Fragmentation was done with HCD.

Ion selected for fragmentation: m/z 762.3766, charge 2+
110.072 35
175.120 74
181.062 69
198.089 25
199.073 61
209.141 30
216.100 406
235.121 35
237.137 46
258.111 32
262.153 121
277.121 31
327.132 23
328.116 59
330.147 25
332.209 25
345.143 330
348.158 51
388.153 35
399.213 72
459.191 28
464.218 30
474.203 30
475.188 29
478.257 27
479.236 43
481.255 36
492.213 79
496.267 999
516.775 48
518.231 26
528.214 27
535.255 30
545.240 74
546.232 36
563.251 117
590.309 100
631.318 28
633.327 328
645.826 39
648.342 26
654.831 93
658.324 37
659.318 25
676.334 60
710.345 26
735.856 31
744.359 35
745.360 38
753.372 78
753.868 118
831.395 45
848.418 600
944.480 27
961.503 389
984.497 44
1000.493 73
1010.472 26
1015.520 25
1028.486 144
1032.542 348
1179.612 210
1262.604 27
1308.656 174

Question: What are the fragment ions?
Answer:
175.12	y1
262.15	y2
399.21	y3
496.27	y4
633.33	y5
848.42	y7
961.50	y8
481.26	y8++
1032.54	y9
516.78	y9++
1179.61	y10
590.31	y10++
1308.66	y11
654.83	y11++
216.10	b2
345.14	b3
492.21	b4
563.25	b5
676.33	b6
1028.49	b9
1262.60	b11
478.26	y4-H2O
479.24	y4-NH3
744.36	y6-NH3
831.40	y7-NH3
944.48	y8-NH3
1015.52	y9-NH3
645.83	y11-H2O++
710.35	y12-NH3++
198.09	b2-H2O
199.07	b2-NH3
327.13	b3-H2O
328.12	b3-NH3
474.20	b4-H2O
475.19	b4-NH3
545.24	b5-H2O
658.32	b6-H2O
745.36	b7-H2O
1010.47	b9-H2O
464.22	a4
535.26	a5
648.34	a6
1000.49	a9
753.37	precursor-H2O++
753.87	precursor-NH3++
235.12	internal HP
258.11	internal QE
277.12	internal EF
330.15	internal EFA-H2O
348.16	internal EFA
110.07	immonium H

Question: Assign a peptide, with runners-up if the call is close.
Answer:
1. SQEFALSQHPHSR (prob. 0.99)

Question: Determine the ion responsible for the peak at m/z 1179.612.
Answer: m/z 1179.612 corresponds to y10, i.e. the last 10 residues (FALSQHPHSR), charge 1+.

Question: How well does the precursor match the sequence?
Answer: m/z (calc) = 762.3711; error = +7.2 ppm.

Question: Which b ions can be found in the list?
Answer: b2, b3, b4, b5, b6, b9 and b11.